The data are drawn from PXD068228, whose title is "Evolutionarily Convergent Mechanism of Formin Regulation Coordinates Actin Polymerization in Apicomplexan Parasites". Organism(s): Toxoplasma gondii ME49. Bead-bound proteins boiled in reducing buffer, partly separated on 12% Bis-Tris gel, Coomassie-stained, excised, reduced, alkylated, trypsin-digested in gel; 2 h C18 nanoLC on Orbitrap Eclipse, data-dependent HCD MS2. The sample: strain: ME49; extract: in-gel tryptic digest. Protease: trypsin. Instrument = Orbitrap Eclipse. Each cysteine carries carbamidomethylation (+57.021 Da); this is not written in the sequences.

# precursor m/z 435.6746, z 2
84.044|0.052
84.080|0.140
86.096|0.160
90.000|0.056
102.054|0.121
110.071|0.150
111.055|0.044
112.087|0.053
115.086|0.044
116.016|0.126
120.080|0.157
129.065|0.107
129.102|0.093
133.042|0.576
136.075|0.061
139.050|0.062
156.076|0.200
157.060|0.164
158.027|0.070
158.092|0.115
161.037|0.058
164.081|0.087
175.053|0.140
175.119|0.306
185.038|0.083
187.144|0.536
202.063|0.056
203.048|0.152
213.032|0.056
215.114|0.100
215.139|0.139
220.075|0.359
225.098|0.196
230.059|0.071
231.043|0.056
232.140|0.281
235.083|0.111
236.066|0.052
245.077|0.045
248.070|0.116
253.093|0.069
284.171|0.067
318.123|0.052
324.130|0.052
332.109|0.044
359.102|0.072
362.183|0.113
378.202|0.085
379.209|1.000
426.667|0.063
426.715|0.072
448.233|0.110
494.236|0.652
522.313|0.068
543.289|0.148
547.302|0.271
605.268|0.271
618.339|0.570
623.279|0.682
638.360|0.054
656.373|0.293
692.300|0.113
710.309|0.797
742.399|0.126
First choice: CSEDFGR [99%]
Calculated monoisotopic mass: 869.3338 Da
Precursor error: +1.0 ppm
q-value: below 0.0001
From protein: Rhoptry protein ROP13 (ROP13, A0A125YIL1)
Order not shown by the fragments: none
Assigned peaks: 84.044 (immonium E-H2O), 102.054 (immonium E), 112.087 (immonium R-NH3), 120.080 (immonium F), 133.042 (a1), 158.092 (y1-NH3), 175.119 (y1), 215.114 (y2-NH3), 220.075 (a2), 230.059 (b2-H2O), 232.140 (y2), 245.077 (internal ED), 248.070 (b2), 332.109 (internal SED), 359.102 (b3-H2O), 362.183 (y3-NH3), 379.209 (y3), 426.667 (p-H2O^2), 494.236 (y4), 605.268 (y5-H2O), 623.279 (y5), 692.300 (y6-H2O), 710.309 (y6)